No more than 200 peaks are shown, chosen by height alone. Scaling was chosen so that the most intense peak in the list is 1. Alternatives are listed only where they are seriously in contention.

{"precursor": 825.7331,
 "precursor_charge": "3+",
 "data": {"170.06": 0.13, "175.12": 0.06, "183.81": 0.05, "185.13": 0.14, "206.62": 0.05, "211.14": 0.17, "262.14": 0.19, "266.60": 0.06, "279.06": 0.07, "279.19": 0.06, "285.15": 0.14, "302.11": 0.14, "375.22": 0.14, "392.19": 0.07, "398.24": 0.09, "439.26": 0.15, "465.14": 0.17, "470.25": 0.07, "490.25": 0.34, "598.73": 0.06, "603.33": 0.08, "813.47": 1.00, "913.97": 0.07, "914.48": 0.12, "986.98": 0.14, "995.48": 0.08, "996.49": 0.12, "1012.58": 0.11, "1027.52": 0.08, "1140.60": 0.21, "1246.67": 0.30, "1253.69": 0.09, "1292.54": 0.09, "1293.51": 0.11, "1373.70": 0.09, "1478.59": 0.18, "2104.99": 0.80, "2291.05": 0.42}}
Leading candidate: AIWDM(+31.99)INDTHSFAQPLLDIDK
Certainty: 0.80
Alternative assignments: AIW(+31.99)DMINDTHSFAQPLLDIDK, 0.05
These differ only in where the modification sits.
From protein: S1/P1 Nuclease (SAMN05444388_110104, A0A1M5SRC4)
Protein positions: 198-218
Protein's organism: Flavobacterium johnsoniae
Marked peaks (top candidate):
185.13  b_2
211.14  int PL
262.14  y_2
279.06  int DM(+31.99)
302.11  int WD
375.22  y_3
439.26  int PLLD
465.14  int WDM(+31.99)
490.25  y_4
603.33  y_5
813.47  y_7
913.97  y_16^2
986.98  y_17-17^2
995.48  y_17^2
1246.67  y_11
2104.99  y_18
2291.05  y_19

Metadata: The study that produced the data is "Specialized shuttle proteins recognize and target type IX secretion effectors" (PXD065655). The analysed material came from Flavobacterium johnsoniae. Experimental condition: strain: CJ1827 (streptomycin-resistant derivative of ATCC 17061); material: cell lysate; medium: Casitone Yeast Extract (CYE); extract: anti-GFP co-immunoprecipitation after DSSO cross-linking. Peptides were produced with trypsin as the protease. Tandem mass spectra were obtained on Q Exactive Plus. Peaks come from MaxQuant's processed lists, in which most multiply charged fragments are given as 1+.